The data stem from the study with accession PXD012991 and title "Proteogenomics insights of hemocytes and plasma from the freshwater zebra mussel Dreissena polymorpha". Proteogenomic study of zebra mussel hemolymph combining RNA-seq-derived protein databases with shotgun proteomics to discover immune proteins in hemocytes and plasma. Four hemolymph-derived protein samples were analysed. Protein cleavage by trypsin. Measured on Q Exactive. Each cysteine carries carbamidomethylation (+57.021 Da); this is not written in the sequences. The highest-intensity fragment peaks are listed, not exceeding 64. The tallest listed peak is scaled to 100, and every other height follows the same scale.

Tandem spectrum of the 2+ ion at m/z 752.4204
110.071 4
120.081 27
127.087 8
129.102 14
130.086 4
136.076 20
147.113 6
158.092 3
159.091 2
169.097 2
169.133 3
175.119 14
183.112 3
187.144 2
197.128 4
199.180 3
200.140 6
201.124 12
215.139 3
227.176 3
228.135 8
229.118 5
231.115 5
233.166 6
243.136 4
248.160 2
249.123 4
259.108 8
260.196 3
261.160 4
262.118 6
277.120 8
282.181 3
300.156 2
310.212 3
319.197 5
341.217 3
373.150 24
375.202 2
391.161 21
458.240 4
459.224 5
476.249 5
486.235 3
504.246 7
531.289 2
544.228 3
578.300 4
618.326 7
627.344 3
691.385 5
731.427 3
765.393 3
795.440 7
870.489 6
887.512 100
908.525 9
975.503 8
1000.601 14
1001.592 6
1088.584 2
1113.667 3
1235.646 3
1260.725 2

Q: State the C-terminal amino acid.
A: Arginine, symbol R.

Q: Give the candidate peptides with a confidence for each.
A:
1) EFNLLPVIFQQR, probability 99%

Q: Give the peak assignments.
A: {"imm F": 120.081, "y1-17": 158.092, "int(PV-28)": 169.133, "y1": 175.119, "int(PV)": 197.128, "int(LL-28)": 199.180, "int(NL-28)": 200.140, "int(LL)": 227.176, "int(NL)": 228.135, "int(IF-28)": 233.166, "a2": 249.123, "b2-18": 259.108, "int(IF)": 261.160, "int(FN)": 262.118, "b2": 277.120, "int(LPV)": 310.212, "int(NLL)": 341.217, "b3-18": 373.150, "int(FNL)": 375.202, "b3": 391.161, "a4": 476.249, "b4-18": 486.235, "b4": 504.246, "y4": 578.300, "y5": 691.385, "b7-18": 795.440, "y7-17": 870.489, "y7": 887.512, "b8-18": 908.525, "y8": 1000.601, "y9": 1113.667}

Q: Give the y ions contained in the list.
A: y1, y4, y5, y7, y8 and y9.

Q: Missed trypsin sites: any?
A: None present.

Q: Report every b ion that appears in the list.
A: b2, b3 and b4.

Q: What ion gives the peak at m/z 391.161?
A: The m/z 391.161 peak is b3, meaning the first 3 residues (EFN), charge 1+.